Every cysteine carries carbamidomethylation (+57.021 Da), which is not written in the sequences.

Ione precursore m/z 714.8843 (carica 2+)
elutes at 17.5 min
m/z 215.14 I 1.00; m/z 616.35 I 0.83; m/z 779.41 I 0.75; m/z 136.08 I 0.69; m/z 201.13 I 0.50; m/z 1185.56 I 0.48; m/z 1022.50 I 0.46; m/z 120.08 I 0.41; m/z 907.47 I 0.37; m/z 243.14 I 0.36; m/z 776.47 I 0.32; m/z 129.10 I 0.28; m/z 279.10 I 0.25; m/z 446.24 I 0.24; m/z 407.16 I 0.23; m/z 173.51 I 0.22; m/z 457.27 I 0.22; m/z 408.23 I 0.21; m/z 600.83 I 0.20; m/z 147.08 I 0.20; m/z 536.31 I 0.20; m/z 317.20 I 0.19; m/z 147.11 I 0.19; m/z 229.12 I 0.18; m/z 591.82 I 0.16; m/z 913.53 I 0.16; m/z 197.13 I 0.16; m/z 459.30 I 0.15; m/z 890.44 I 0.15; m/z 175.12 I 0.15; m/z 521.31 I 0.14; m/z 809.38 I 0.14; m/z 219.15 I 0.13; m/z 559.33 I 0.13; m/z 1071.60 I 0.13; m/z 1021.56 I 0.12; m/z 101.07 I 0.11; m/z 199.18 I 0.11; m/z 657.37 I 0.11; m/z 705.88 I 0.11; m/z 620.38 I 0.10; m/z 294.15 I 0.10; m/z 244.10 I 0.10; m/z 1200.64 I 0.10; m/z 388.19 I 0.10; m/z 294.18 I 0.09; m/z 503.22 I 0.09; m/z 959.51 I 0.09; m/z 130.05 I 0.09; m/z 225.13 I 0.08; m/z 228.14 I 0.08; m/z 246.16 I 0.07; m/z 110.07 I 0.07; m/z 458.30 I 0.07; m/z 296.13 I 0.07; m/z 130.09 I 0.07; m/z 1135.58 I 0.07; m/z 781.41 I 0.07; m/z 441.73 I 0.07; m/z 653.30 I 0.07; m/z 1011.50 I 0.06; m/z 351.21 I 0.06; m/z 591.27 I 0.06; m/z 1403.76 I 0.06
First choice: DIEGTHGVVIGGFK 0.99
Chemical formula: C64H101N17O20 | Calculated mass: 1427.7409 Da | Mass error: +9.2 ppm | Intensity explained: 35% | Protein match: Protein ARG5,6, mitochondrial (ARG5,6, Q01217) | Position in protein: 801-814 | Measured neutral mass: 1427.754 Da
Matched peaks: 110.07 (imm. H), 120.08 (imm. F), 129.10 (y(1)-H2O), 130.09 (y(1)-NH3), 147.11 (y(1)), 201.13 (a(2)), 228.14 (internal-IGG), 229.12 (b(2)), 294.18 (y(2)), 351.21 (y(3)), 408.23 (y(4)), 457.27 (y(9)^2+), 521.31 (y(5)), 536.31 (y(11)^2+), 591.82 (y(12)-H2O^2+), 600.83 (y(12)^2+), 620.38 (y(6)), 653.30 (b(6)), 657.37 (y(13)^2+), 705.88 (p-H2O^2+), 776.47 (y(8)), 809.38 (b(8)), 890.44 (b(9)-H2O), 913.53 (y(9)), 1071.60 (y(11)), 1135.58 (b(12)), 1200.64 (y(12))

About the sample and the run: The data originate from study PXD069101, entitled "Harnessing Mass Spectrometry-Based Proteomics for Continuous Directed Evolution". Biological source: Saccharomyces cerevisiae. Protease: trypsin. Fragmented using HCD.